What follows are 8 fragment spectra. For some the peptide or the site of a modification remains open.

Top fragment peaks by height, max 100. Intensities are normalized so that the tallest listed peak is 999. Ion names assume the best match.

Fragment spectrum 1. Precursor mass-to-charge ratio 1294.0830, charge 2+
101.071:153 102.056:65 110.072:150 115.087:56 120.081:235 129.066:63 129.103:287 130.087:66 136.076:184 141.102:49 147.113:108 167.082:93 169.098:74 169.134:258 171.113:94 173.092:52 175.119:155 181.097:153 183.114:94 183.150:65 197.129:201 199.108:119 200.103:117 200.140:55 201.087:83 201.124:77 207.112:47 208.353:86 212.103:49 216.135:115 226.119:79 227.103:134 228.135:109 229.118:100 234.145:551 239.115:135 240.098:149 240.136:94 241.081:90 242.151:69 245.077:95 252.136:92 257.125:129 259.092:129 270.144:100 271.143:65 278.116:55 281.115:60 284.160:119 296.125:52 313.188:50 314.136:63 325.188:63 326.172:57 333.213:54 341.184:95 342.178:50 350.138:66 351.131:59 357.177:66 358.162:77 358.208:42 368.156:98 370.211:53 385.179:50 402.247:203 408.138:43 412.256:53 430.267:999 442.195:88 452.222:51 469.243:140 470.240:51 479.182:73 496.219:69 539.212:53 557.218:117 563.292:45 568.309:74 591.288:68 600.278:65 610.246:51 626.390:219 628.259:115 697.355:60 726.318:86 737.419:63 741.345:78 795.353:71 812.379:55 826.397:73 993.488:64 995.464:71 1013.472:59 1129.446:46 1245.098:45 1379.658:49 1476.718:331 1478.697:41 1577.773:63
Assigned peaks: 175.12: y1; 402.25: y3; 993.49: y8; 1379.66: y12; 1476.72: y13; 1577.77: y14; 201.12: b2; 183.11: b2-H2O; 270.14: b3-H3PO4; 591.29: b6-H3PO4; 1013.47: b10-H3PO4; 1245.10: prec-H3PO4²⁺; 110.07: imm. H; 136.08: imm. Y
Plausible peptides: {"SIS[+79.9663]PSHTGYTPPTSTTLMMDNLR": "possible, 40%", "S[+79.9663]ISPSHTGYTPPTSTTLMMDNLR": "unlikely, 25%", "SISPS[+79.9663]HTGYTPPTSTTLMMDNLR": "unlikely, 10%", "SISPSHT[+79.9663]GYTPPTSTTLMMDNLR": "unlikely, 10%"}
The doubt is over which residue is modified.
Source protein: PAP2 domain-containing protein (NCU02755, Q7SCX9)
Neutral mass: 2586.151 Da

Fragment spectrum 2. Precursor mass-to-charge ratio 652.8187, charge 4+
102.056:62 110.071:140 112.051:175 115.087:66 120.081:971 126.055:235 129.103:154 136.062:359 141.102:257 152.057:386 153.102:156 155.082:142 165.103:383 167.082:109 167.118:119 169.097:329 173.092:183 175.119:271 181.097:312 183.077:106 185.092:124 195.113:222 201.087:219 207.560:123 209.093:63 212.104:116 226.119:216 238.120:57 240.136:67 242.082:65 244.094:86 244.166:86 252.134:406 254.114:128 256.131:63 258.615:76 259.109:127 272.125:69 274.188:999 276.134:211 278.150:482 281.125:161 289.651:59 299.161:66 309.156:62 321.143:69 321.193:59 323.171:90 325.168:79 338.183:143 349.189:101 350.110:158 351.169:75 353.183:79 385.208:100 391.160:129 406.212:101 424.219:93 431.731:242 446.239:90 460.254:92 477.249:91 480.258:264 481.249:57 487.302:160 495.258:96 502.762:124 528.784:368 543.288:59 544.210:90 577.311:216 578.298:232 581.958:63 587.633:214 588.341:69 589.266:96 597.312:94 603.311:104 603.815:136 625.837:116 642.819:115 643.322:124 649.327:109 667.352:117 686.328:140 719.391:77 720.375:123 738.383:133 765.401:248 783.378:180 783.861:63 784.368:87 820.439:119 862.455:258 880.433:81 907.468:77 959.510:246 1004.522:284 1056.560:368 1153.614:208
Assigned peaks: 175.12: y1; 274.19: y2; 195.11: y3²⁺; 460.25: y4; 597.31: y5; 299.16: y5²⁺; 765.40: y7; 862.46: y8; 431.73: y8²⁺; 959.51: y9; 480.26: y9²⁺; 1056.56: y10; 528.78: y10²⁺; 1153.61: y11; 577.31: y11²⁺; 385.21: y11³⁺; 625.84: y12²⁺; 201.09: b2; 272.13: b3; 667.35: y13-H3PO4²⁺; 183.08: b2-H2O; 254.11: b3-H2O; 351.17: b4-H2O; 102.06: a1; 173.09: a2; 226.12: int. PAG; 238.12: int. GPT-H2O; 240.14: int. AAP; 256.13: int. GPT; 323.17: int. PAGP; 350.11: int. PAT[+79.9663]; 424.22: int. PAGPT; 495.26: int. PAGPTA; 110.07: imm. H
Plausible peptides: {"EAAPAGPTATAAPAT[+79.9663]PPPPPPAHADVR": "probable, 85%", "EAAPAGPTAT[+79.9663]AAPATPPPPPPAHADVR": "unlikely, 5%", "EAAPAGPT[+79.9663]ATAAPATPPPPPPAHADVR": "unlikely, 5%"}
The doubt is over which residue is modified.
Modified residues: phosphorylation on T15
Calculated mass: 2607.2483 Da
Bond coverage: 13 of 26
Source protein: Anucleate primary sterigmata protein B (NCU17239, V5IMM0)
Neutral mass: 2607.246 Da

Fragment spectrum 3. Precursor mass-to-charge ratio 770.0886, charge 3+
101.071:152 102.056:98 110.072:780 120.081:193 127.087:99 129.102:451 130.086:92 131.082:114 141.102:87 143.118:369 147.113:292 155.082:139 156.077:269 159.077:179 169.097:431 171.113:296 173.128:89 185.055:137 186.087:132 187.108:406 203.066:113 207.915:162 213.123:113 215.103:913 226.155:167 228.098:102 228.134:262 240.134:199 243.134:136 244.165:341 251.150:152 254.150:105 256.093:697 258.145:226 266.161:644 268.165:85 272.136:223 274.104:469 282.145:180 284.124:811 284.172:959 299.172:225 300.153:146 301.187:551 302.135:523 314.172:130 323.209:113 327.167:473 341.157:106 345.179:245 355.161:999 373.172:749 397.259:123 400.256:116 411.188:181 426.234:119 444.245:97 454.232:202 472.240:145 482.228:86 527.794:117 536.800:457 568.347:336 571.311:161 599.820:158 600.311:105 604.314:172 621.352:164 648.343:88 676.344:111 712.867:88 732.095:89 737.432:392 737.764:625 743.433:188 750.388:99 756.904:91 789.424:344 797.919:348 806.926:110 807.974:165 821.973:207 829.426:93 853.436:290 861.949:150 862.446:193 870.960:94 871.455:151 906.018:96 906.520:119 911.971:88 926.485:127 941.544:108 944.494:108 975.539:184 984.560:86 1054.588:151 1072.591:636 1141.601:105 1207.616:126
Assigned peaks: 147.11: y1; 244.17: y2; 301.19: y3; 400.26: y4; 568.35: y6; 975.54: y18²⁺; 272.14: b2; 870.96: b15²⁺; 129.10: y1-H2O; 130.09: y1-NH3; 226.16: y2-H2O; 341.16: b3-H2O; 821.97: b15-H3PO4²⁺; 861.95: b15-H2O²⁺; 862.45: b15-NH3²⁺; 906.02: b17-H3PO4²⁺; 737.43: prec-H3PO4³⁺; 737.76: prec-H3PO4³⁺ 13C; 871.46: b15²⁺ 13C; 906.52: b17-H3PO4²⁺ 13C
Plausible peptides: {"RDSIIRPANLLNS[+79.9663]PIPAVGPK": "likely, 80%", "RDS[+79.9663]IIRPANLLNSPIPAVGPK": "unlikely, 10%"}
The doubt is over which residue is modified.
Source protein: non-specific serine/threonine protein kinase (stk-34, Q7S622)
Neutral mass: 2307.244 Da

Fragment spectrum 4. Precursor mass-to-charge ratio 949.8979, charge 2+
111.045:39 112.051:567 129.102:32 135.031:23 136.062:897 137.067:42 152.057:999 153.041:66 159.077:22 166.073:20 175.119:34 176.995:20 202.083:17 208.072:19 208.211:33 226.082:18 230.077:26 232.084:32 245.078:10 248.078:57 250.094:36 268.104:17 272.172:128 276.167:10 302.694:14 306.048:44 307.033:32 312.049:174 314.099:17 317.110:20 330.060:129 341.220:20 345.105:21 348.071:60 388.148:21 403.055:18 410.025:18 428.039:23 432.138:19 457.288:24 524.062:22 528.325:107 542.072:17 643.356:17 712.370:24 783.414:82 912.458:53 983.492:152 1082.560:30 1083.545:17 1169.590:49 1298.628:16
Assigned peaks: 175.12: y1; 272.17: y2; 457.29: y4; 528.33: y5; 643.36: y6; 159.08: b2; 388.15: b4; 712.37: y7-H3PO4; 783.41: y8-H3PO4; 912.46: y9-H3PO4; 983.49: y10-H3PO4; 1082.56: y11-H3PO4; 1169.59: y12-H3PO4; 1298.63: y13-H3PO4
Plausible peptides: {"ASNDDESVAEAS[+79.9663]DAGKPR": "probable, 90%"}
Modified residues: phosphorylation on S12
Calculated mass: 1897.7691 Da
Bond coverage: 7 of 17
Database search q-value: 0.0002
Source protein: RNA binding effector protein Scp160 (NCU03897, V5IM50)
Neutral mass: 1897.781 Da

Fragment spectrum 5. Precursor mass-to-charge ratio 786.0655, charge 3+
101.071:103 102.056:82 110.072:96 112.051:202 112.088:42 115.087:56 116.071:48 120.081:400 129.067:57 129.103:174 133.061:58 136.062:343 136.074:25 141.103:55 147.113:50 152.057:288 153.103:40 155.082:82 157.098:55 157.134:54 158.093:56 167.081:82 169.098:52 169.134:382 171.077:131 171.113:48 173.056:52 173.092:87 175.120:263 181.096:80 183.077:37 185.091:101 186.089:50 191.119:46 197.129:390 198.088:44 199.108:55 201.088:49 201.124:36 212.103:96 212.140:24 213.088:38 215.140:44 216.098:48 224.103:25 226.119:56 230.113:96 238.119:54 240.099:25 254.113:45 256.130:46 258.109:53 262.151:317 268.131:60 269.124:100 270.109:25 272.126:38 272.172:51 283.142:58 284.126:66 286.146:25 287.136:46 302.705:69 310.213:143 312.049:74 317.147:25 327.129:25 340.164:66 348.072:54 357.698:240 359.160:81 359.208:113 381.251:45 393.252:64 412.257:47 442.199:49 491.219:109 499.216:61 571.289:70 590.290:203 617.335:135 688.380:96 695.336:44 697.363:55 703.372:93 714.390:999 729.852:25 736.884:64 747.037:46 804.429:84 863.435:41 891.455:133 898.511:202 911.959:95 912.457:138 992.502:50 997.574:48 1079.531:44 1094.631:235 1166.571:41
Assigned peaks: 175.12: y1; 617.34: y6; 714.39: y7; 357.70: y7²⁺; 898.51: y9; 997.57: y10; 1094.63: y11; 158.09: y1-NH3; 697.36: y7-NH3; 212.14: b2-H2O; 412.26: b4-H2O; 212.10: int. PGG; 226.12: int. APG; 283.14: int. APGG; 310.21: int. PVL; 340.16: int. PGGQ; 381.25: int. PVLA; 101.07: imm. Q; 112.09: imm. R-NH3
Plausible peptides: {"KTSLSTTTSSST[+79.9663]PVLAPGGQVTR": "unlikely, 25%", "KTSLSTTTSSS[+79.9663]TPVLAPGGQVTR": "unlikely, 10%", "KTSLS[+79.9663]TTTSSSTPVLAPGGQVTR": "unlikely, 10%", "KTS[+79.9663]LSTTTSSSTPVLAPGGQVTR": "unlikely, 10%"}
The doubt is over which residue is modified.
Neutral mass: 2355.175 Da

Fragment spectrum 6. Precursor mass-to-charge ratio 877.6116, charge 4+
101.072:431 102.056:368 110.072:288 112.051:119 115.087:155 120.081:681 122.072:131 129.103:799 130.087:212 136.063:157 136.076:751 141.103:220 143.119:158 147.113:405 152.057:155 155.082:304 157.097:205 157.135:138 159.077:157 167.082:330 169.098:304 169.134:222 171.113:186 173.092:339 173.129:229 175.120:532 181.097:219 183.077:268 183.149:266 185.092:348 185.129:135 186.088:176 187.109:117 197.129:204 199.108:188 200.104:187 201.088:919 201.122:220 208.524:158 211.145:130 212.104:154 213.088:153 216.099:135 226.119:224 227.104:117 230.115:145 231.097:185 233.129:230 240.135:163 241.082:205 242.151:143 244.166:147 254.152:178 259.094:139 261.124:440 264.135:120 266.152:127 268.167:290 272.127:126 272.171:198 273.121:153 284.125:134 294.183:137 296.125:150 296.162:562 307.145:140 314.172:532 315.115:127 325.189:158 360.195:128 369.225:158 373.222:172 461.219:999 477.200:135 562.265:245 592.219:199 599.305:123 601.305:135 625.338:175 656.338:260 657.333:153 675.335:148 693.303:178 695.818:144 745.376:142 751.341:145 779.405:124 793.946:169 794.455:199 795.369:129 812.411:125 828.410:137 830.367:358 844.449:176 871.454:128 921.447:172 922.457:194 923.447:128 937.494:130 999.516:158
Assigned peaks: 147.11: y1; 307.15: y2; 461.22: y4; 562.27: y5; 693.30: y6; 830.37: y7; 695.82: y12²⁺; 795.37: y14²⁺; 201.09: b2; 314.17: b3; 129.10: y1-H2O; 130.09: y1-NH3; 273.12: y5-NH3²⁺; 751.34: y13-NH3²⁺; 183.08: b2-H2O; 296.16: b3-H2O; 102.06: a1; 173.09: a2; 315.12: int. PGC[+57.0215]; 101.07: imm. Q; 110.07: imm. H; 120.08: imm. F; 136.08: imm. Y
Plausible peptides: {"EALAPS[+79.9663]YEDGESTTEEEAQADNFIHMTPGC[+57.0215]K": "possible, 45%", "EALAPSY[+79.9663]EDGESTTEEEAQADNFIHMTPGC[+57.0215]K": "unlikely, 15%", "EALAPSYEDGES[+79.9663]TTEEEAQADNFIHMTPGC[+57.0215]K": "unlikely, 15%", "EALAPSYEDGESTT[+79.9663]EEEAQADNFIHMTPGC[+57.0215]K": "unlikely, 5%"}
The doubt is over which residue is modified.
Neutral mass: 3506.417 Da

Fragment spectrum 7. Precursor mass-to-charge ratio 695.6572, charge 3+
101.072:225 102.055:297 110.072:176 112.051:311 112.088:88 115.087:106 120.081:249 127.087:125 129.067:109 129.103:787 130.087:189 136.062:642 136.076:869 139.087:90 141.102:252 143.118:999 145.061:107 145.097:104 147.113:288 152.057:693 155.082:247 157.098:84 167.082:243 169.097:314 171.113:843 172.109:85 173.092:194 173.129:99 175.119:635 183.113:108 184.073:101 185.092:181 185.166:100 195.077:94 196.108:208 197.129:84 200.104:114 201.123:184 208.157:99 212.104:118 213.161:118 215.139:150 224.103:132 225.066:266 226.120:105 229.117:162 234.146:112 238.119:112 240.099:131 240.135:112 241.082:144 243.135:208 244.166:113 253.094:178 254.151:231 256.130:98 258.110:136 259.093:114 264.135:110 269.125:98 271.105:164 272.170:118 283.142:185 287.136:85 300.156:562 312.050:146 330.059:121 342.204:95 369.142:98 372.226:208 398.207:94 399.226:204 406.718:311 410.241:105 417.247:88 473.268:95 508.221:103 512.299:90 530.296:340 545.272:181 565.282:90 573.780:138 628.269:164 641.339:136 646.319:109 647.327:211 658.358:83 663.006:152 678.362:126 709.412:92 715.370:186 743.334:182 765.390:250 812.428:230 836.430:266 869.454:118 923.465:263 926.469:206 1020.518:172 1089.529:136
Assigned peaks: 147.11: y1; 628.27: y6; 171.11: b2; 300.16: b3; 399.23: b4; 512.30: b5; 641.34: b6; 129.10: y1-H2O; 130.09: y1-NH3; 372.23: y4-H3PO4; 473.27: y5-H3PO4; 530.30: y6-H3PO4; 658.36: y7-H3PO4; 715.37: y8-H3PO4; 812.43: y9-H3PO4; 406.72: y9-H3PO4²⁺; 869.45: y10-H3PO4; 926.47: y11-H3PO4; 1089.53: y12-H3PO4; 545.27: y12-H3PO4²⁺; 143.12: a2; 663.01: prec-H3PO4³⁺; 212.10: int. GGP; 269.13: int. GGPG; 283.14: int. PGQ; 287.14: int. QGT; 342.20: int. EVL; 101.07: imm. Q; 102.06: imm. E; 136.08: imm. Y
Plausible peptides: {"AVEVLEEQYGGPGQGTGS[+79.9663]VK": "probable, 85%", "AVEVLEEQYGGPGQGT[+79.9663]GSVK": "unlikely, 15%"}
The doubt is over which residue is modified.
Modified residues: phosphorylation on S18
Calculated mass: 2083.9463 Da
Bond coverage: 7 of 19
Source protein: Thioredoxin domain-containing protein (NCU00015, Q7RY90)
Neutral mass: 2083.950 Da

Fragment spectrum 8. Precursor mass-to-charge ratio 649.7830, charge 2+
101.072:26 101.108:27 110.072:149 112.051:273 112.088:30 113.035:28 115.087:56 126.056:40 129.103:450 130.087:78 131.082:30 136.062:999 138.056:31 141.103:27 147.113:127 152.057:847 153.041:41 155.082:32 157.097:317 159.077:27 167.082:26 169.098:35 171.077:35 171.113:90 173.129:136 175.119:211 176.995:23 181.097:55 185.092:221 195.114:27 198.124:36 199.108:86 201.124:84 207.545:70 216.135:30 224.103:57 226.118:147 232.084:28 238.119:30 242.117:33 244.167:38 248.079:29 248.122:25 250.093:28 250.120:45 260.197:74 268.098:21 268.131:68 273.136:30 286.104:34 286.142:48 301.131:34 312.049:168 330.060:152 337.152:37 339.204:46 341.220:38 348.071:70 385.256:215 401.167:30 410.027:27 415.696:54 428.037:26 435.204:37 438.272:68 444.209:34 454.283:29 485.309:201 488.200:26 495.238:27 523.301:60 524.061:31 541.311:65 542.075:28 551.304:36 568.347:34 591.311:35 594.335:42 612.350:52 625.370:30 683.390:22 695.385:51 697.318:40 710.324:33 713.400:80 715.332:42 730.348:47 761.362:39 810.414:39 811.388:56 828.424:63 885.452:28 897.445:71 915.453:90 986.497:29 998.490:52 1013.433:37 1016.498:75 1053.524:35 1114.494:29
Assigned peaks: 175.12: y1; 385.26: y3; 710.32: y6; 1013.43: y9; 185.09: b2; 286.14: b3; 488.20: b5; 454.28: y4-H3PO4; 541.31: y5-H3PO4; 612.35: y6-H3PO4; 713.40: y7-H3PO4; 828.42: y8-H3PO4; 915.45: y9-H3PO4; 1016.50: y10-H3PO4; 167.08: b2-H2O; 268.13: b3-H2O; 157.10: a2; 401.17: int. PTSD; 112.09: imm. R-NH3
Plausible peptides: {"SPTSDTASS[+79.9663]PIR": "probable, 85%", "SPTSDTAS[+79.9663]SPIR": "unlikely, 10%"}
The doubt is over which residue is modified.
Modified residues: phosphorylation on S9
Calculated mass: 1297.5551 Da
Bond coverage: 6 of 11
Source protein: Uncharacterized protein (NCU08420, Q7SBY8)
Neutral mass: 1297.551 Da

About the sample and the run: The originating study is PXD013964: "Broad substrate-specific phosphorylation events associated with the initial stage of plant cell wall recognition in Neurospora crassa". Origin (species): Neurospora crassa. Proteins were proteolysed with trypsin. Mass spectrometer: Q Exactive.